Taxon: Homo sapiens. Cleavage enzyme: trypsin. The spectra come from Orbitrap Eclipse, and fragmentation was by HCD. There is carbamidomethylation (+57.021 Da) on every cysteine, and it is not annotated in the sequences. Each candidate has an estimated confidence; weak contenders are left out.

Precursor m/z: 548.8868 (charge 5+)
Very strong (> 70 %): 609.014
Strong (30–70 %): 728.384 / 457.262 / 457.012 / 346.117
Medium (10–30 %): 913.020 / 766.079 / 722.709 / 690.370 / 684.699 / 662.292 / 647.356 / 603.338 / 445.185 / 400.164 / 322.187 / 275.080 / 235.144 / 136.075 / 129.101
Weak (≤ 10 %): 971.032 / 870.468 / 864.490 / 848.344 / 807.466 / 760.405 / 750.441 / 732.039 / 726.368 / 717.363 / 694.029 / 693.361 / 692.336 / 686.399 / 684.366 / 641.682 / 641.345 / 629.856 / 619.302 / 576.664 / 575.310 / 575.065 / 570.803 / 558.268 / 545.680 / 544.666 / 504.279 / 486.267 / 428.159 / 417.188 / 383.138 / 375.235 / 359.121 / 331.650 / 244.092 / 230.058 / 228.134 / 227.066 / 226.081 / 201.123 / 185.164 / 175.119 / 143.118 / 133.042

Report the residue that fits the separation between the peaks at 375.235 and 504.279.
The interval measures 129.044 and matches glutamate (E), residue mass 129.043.

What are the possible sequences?
1. CNAVINEDPNNKLIRELKDEVTR [very high, 99%]

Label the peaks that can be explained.
133.042 a1 | 175.119 y1 | 201.123 int VT | 226.081 int NE-H2O | 228.134 int IN | 244.092 int NE | 275.080 b2 | 346.117 b3 | 359.121 int NED | 375.235 y3 | 417.188 a4 | 428.159 b4-NH3 | 445.185 b4 | 486.267 y4-H2O | 504.279 y4 | 558.268 b5 | 576.664 y14^3 | 609.014 y15^3 | 619.302 y5 | 629.856 y10^2 | 647.356 y16^3 | 686.399 y11^2 | 690.370 y17^3 | 728.384 y18^3 | 750.441 y12^2 | 766.079 y19^3 | 807.466 y13^2 | 864.490 y14^2 | 913.020 y15^2

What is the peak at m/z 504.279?
You are looking at y4 at m/z 504.279, which corresponds to the last 4 residues (EVTR), charge 1+.